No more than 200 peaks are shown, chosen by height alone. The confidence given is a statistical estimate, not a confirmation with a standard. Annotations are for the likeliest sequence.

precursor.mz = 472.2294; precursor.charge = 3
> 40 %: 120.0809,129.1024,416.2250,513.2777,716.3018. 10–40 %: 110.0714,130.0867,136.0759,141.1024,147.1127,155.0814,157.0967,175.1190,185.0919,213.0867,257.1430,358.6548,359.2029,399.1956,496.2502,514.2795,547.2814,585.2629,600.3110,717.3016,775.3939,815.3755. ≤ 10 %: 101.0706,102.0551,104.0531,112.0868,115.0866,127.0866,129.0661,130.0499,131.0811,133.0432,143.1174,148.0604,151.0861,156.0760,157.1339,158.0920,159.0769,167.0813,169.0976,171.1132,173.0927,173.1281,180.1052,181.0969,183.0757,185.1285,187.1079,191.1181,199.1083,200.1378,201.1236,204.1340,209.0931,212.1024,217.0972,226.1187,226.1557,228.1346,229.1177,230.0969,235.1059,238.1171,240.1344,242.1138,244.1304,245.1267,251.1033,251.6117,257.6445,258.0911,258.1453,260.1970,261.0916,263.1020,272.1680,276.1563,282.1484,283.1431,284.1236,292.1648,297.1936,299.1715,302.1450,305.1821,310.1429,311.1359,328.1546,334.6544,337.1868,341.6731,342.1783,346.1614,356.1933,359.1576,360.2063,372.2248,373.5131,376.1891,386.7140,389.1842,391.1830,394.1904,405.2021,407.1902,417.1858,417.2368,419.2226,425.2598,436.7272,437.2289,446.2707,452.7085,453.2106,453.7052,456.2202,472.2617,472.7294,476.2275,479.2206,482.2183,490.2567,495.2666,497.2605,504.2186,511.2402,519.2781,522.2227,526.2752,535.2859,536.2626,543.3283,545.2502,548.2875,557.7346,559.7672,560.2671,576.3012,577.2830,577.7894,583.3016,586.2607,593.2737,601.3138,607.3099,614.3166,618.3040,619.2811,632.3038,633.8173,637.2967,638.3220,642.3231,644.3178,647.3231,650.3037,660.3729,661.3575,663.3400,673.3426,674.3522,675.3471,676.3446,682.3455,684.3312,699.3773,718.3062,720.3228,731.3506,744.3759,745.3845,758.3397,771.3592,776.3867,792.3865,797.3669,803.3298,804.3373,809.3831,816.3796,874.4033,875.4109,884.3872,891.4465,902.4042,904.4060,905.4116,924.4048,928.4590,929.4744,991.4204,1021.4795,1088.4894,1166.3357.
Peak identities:
imm E	102.0551
imm M	104.0531
imm R-NH3	112.0868
internal PG-CO	127.0866
internal PG	155.0814
internal SP-CO	157.0967
y1-NH3	158.0920
internal SP-H2O	167.0813
internal VS-H2O	169.0976
y1	175.1190
y3^2	180.1052
internal SP	185.0919
internal VS	187.1079
internal PD	213.0867
internal SPG	242.1138
y2-NH3	245.1267
y5^2	257.1430
y5^2 isotope	257.6445
y5^2 2nd isotope	258.1453
b2	261.0916
y3-NH3	342.1783
b6^2	358.6548
b6^2 isotope	359.1576
y3	359.2029
y3 isotope	360.2063
y4-NH3	399.1956
y4	416.2250
b3	417.1858
internal RSPD	456.2202
a4	476.2275
y5-H2O	495.2666
y5-NH3	496.2502
b4	504.2186
y5	513.2777
y5 isotope	514.2795
y6	600.3110
y6 isotope	601.3138
y12^2	642.3231
y7-NH3	682.3455
y7	699.3773
b6	716.3018
b6 isotope	717.3016
b6 2nd isotope	718.3062
b7-H2O	797.3669
b7	815.3755
b7 isotope	816.3796
a8	874.4033
a8 isotope	875.4109
b8-H2O	884.3872
b8	902.4042
First choice: MERSPDVSPGPSR, probability 99%
Calculated mass: 1413.6671 Da
Intensity explained: 46%
Cleavages seen: 10 of 12
Measured neutral mass: 1413.666 Da

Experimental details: Sample conditions: run type: standard. Dissociation method: HCD. Source: synthetic peptides.